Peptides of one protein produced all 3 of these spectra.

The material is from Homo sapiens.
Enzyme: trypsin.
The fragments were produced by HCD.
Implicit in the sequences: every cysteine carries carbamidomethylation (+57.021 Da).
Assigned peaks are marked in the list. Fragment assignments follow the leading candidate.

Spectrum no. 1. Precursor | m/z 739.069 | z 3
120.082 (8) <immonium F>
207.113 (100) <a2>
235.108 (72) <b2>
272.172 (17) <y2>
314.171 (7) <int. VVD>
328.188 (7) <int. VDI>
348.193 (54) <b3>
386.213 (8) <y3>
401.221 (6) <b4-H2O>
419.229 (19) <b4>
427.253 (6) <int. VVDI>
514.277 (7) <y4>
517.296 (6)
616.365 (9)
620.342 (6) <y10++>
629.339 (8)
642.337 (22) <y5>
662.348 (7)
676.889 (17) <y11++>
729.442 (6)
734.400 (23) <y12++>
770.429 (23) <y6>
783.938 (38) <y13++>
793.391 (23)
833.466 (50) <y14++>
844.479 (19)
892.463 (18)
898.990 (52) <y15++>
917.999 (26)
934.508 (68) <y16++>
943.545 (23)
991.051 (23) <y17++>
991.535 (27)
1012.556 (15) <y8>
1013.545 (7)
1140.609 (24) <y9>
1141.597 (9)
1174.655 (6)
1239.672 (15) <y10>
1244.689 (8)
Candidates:
#1 SFLAMVVDIVQELKQQNPR - high, 99%

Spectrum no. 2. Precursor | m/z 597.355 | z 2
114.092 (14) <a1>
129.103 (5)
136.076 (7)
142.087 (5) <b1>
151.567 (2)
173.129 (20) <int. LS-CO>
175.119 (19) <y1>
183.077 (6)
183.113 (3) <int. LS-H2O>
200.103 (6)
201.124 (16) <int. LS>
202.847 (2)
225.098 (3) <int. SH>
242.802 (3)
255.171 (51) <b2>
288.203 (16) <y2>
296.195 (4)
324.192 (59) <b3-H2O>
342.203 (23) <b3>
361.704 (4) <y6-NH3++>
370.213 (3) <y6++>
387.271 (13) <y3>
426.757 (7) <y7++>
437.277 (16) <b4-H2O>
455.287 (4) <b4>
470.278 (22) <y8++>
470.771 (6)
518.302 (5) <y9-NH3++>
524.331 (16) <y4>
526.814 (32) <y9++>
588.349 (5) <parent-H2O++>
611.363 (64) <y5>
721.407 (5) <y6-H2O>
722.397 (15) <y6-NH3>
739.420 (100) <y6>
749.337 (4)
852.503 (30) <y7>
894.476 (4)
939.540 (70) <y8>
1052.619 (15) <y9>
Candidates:
#1 [+42.0106]-VLSIQSHVIR - high, 99%

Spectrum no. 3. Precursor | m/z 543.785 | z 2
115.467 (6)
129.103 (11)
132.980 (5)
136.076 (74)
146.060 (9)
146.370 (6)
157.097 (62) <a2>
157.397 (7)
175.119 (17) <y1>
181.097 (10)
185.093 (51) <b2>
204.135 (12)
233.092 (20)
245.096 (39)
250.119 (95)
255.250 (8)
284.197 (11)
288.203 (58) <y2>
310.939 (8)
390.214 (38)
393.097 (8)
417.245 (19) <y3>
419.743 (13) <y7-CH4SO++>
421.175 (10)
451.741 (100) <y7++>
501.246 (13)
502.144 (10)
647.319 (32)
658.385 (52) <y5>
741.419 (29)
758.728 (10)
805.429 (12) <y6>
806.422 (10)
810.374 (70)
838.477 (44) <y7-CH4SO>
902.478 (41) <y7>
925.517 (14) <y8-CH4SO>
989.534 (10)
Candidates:
#1 PSPM[+15.9949]QLELR - high, 99%

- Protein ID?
  Pyridoxal kinase (PDXK, O00764).

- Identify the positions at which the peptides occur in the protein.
  VLSIQSHVIR (7-16), SFLAMVVDIVQELKQQNPR (89-107), PSPMQLELR (284-292).

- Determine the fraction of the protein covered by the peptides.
  38 of its 312 residues (12%).